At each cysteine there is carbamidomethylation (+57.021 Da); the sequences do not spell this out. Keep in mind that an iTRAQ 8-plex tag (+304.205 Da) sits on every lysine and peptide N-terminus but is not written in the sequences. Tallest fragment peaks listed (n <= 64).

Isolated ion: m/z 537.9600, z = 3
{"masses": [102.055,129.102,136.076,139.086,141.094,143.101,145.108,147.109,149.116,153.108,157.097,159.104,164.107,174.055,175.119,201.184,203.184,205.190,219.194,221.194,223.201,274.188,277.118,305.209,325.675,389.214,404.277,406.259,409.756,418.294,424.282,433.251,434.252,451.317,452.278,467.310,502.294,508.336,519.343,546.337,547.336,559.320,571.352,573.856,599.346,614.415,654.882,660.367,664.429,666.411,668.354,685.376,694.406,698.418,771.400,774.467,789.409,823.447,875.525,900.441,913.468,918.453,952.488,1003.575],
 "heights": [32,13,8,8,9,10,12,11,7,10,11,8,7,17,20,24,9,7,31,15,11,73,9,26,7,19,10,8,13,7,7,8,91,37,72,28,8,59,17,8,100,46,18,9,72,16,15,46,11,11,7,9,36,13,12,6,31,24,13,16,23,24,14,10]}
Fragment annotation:
102.055 → immonium E
175.119 → y1
274.188 → y2
277.118 → int FE
389.214 → y3
406.259 → a1
434.252 → b1
502.294 → y4
519.343 → a2
547.336 → b2
559.320 → y5
660.367 → y6
666.411 → a3
694.406 → b3
771.400 → y7-18
789.409 → y7
823.447 → b4
900.441 → y8-18
918.453 → y8
952.488 → b5
Putative peptide: ELFEETGIDVR [probable, 90%]
Mods: only the fixed ones
Precursor mass error: +7.6 ppm
Explained intensity: 46%
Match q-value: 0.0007
Organism: Phaeodactylum tricornutum
Observed mass: 1610.858 Da

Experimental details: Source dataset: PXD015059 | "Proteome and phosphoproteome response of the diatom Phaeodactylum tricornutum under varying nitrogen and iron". Species of origin: Phaeodactylum tricornutum. Experimental condition: material: cells. The protease here was trypsin. Spectrometer: LTQ Orbitrap Velos.